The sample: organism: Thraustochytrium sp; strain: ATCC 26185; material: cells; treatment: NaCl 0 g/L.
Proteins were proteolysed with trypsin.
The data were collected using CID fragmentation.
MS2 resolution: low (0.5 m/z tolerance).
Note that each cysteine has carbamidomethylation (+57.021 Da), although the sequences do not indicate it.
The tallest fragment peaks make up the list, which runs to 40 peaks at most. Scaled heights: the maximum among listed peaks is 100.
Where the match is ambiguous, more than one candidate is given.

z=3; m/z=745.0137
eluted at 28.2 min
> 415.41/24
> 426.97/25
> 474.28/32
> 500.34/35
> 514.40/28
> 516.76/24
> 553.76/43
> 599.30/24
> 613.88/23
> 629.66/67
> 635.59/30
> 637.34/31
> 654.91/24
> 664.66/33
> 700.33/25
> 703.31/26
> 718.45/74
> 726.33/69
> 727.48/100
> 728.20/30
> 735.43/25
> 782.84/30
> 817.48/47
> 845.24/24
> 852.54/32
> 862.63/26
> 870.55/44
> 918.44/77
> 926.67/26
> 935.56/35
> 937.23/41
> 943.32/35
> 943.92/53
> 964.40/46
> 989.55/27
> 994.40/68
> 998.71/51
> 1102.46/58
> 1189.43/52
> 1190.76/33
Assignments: 474.28 [y_4], 703.31 [y_7 +SAA], 964.40 [y_10 +GGM(+15.99)], 553.76 [y_12 2+ +AA], 700.33 [y_15 2+ +HGV], 943.92 [y_20 2+], 629.66 [y_20 3+], 635.59 [b_13 2+], 845.24 [b_18 2+], 937.23 [b_20 2+ +AL], 994.40 [b_21 2+ +D], 599.30 [y_6-NH3], 654.91 [b_14-H2O 2+]
Top hit: M(+15.99)TVQSAAEHGVAAGGM(+15.99)SAALDAR
Confidence: near certain
Could also be: none
PTMs: oxidation on M1 and oxidation on M16; Chemical formula: C89H149N29O34S2; Theoretical neutral mass: 2232.0263 Da; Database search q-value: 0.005; Observed mass: 2232.019 Da